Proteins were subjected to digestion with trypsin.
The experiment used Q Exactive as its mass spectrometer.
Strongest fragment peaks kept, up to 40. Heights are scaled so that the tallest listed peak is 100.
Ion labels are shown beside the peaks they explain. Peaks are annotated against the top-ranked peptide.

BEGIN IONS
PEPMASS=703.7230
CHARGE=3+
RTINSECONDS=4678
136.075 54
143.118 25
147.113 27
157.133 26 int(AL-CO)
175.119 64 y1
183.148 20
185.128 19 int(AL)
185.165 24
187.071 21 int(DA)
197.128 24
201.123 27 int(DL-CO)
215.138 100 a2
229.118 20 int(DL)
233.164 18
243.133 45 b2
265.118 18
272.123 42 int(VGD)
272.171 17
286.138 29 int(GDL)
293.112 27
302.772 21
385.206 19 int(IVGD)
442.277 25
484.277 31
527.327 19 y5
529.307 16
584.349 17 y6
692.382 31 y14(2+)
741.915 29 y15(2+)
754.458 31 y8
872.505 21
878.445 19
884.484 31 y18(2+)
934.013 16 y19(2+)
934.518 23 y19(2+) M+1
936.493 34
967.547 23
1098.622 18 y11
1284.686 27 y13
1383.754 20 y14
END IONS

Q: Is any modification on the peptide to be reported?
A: Nope.

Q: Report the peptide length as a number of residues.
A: The peptide has 21 residues.

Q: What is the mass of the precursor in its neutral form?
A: 2108.147 Da; that is (m/z − 1.00728) times 3.

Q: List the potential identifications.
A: EIVGDLVVDATDKGLGPALAR (99%)